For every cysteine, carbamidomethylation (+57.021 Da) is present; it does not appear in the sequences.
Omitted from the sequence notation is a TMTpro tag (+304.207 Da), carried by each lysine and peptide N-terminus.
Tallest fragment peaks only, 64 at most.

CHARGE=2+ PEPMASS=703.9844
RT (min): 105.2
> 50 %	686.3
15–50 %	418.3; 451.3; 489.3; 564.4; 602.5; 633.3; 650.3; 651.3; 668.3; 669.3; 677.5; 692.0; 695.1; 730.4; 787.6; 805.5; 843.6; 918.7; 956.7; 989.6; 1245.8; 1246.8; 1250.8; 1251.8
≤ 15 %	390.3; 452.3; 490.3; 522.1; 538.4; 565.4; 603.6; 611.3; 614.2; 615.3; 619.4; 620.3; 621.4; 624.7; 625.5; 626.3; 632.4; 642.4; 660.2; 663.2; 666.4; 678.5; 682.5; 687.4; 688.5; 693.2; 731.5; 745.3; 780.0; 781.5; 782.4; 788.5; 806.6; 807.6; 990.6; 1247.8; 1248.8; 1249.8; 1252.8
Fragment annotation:
451.3,y1
695.1,prec-H2O 2+
602.5,b3
956.7,b6
989.6,y6
843.6,b5
418.3,b1
489.3,b2
564.4,y2
677.5,y3
805.5,y4
730.4,b4
918.7,y5
787.6,y4-H2O
565.4,y2 13C
990.6,y6 13C
678.5,y3 13C
452.3,y1 13C
390.3,a1
603.6,b3 13C
806.6,y4 13C
731.5,b4 13C
490.3,b2 13C
Peptide: LAIQLLK
Chance of being right: 70%
Not ruled out: LAIQILK 15%; LALQILK 15%
Measured neutral mass: 1405.954 Da

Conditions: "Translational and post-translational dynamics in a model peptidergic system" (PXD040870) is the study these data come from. The specimen is from Rattus norvegicus. Conditions of this sample: strain: Sprague Dawley; material: supraoptic nucleus (neuronal cell bodies); group: treatments mixed within TMT plex: control and 48 h water deprivation; fraction: 13. Digestion was done with trypsin. Tandem mass spectra were obtained on Orbitrap Fusion Lumos by means of CID fragmentation. Fragment masses are of low resolution, good to about 0.5 m/z.